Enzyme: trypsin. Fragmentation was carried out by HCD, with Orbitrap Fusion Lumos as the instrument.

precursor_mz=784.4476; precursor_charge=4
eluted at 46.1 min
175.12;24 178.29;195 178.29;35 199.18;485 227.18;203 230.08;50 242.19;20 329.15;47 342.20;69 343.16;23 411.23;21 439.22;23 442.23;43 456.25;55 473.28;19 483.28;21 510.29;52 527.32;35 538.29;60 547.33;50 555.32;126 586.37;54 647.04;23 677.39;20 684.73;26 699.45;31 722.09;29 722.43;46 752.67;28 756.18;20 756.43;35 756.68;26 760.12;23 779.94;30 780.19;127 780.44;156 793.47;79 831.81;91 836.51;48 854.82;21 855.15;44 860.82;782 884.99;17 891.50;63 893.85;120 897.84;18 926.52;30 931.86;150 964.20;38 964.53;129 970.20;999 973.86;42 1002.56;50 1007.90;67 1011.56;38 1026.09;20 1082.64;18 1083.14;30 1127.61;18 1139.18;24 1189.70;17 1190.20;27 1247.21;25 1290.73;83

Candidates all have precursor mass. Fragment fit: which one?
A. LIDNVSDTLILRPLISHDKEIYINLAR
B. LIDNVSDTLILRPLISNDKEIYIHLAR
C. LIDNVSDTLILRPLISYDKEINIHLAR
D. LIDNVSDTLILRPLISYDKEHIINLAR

Final answer: D, LIDNVSDTLILRPLISYDKEHIINLAR. A count of matched b and y ions gives 23 for A, 21 for B, 24 for C and 27 for D.

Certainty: 99%
Peaks accounted for: 175.12 -> y1 +R, 473.28 -> y4 +NLA, 586.37 -> y5 +I, 699.45 -> y6 +I, 836.51 -> y7 +H, 483.28 -> y8++ +E, 547.33 -> y9++ +K, 891.50 -> y15++, 1026.09 -> y17++ +LR, 1082.64 -> y18++ +I, 722.09 -> y18+++, 1139.18 -> y19++ +L, 1189.70 -> y20++ +T, 793.47 -> y20+++, 1247.21 -> y21++ +D, 831.81 -> y21+++, 1290.73 -> y22++ +S, 860.82 -> y22+++, 893.85 -> y23+++ +V, 931.86 -> y24+++ +N, 970.20 -> y25+++ +D, 1007.90 -> y26+++ +I, 756.18 -> y26++++, 227.18 -> b2 +LI, 342.20 -> b3 +D, 456.25 -> b4 +N, 555.32 -> b5 +V, 677.39 -> b12++, 439.22 -> b4-NH3, 538.29 -> b5-NH3, 199.18 -> a2, 527.32 -> a5, 779.94 -> parent-H2O++++, 780.19 -> parent-NH3++++, 230.08 -> int. DN, 329.15 -> int. DNV, 343.16 -> int. IDN, 442.23 -> int. IDNV, 722.43 -> y18+++ isotope, 756.43 -> y26++++ isotope, 756.68 -> y26++++ 2nd isotope, 780.44 -> parent-NH3++++ isotope, 1083.14 -> y18++ isotope, 1190.20 -> y20++ isotope